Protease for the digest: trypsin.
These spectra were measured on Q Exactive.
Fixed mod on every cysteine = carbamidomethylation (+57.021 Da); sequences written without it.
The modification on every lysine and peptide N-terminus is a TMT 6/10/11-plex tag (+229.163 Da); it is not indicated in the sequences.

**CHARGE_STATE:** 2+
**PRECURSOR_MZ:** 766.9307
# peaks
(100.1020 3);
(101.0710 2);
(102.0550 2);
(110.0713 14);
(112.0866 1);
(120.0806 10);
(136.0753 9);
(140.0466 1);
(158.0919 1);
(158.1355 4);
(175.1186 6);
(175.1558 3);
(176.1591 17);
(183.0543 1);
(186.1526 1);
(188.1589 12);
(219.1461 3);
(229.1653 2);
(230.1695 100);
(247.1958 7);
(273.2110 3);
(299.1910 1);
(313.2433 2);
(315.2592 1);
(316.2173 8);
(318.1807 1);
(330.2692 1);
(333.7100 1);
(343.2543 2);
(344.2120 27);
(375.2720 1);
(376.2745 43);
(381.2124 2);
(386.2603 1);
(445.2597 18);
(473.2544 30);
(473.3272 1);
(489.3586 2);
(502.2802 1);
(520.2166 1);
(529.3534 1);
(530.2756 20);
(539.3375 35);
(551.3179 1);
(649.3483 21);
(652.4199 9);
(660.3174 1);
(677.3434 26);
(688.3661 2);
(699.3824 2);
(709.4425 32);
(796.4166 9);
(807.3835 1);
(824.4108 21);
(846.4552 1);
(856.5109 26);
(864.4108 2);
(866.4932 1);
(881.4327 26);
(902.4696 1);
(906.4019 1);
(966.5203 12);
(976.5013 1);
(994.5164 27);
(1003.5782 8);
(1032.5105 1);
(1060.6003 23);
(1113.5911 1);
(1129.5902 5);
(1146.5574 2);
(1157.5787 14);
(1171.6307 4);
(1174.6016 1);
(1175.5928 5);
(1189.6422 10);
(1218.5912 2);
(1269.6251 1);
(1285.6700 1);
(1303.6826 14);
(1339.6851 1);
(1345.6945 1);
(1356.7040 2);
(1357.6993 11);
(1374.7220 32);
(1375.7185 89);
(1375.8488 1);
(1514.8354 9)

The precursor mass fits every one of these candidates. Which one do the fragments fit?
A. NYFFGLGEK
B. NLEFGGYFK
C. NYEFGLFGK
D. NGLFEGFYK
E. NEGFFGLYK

(E)
Matched b and y ions by option: 4 for A, 4 for B, 4 for C, 6 for D and 16 for E.

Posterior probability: 99%
What each peak is: y1 (376.2745) | y2 (539.3375) | y3 (652.4199) | y4 (709.4425) | y5 (856.5109) | y6 (1003.5782) | y7 (1060.6003) | y8 (1189.6422) | b1 (344.2120) | b2 (473.2544) | b3 (530.2756) | b4 (677.3434) | b5 (824.4108) | b6 (881.4327) | b7 (994.5164) | b8 (1157.5787) | y8-H2O (1171.6307) | b4-NH3 (660.3174) | b5-NH3 (807.3835) | b6-NH3 (864.4108) | b7-H2O (976.5013) | a1 (316.2173) | a2 (445.2597) | a3 (502.2802) | a4 (649.3483) | a5 (796.4166) | a7 (966.5203) | a8 (1129.5902) | internal FGL (318.1807) | imm(E) (102.0550) | imm(F) (120.0806) | imm(Y) (136.0753) | tag ion (230.1695)